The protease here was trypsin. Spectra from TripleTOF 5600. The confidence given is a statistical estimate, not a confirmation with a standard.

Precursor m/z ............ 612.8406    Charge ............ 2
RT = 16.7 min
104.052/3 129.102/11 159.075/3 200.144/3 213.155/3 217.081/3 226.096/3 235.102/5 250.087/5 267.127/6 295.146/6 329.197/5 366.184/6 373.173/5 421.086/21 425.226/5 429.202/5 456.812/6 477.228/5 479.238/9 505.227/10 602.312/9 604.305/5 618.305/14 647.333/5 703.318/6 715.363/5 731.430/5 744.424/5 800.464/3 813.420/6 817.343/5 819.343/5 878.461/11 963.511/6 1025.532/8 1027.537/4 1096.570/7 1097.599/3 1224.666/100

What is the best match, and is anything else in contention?
KAFFIIDQDK
Chance of being right: 90%

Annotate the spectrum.
y4 at 505.227, y5 at 618.305, y7 at 878.461, y8 at 1025.532, y9 at 1096.570, b8 at 963.511, y1-18 at 129.102, y3-17 at 373.173, b3-18 at 329.197, parent at 1224.666

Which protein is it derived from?
Parvalbumin (LOC127356073, A0A8C4DZQ1), residues 46 to 55.

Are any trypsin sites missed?
Count: 1. Location: after K1.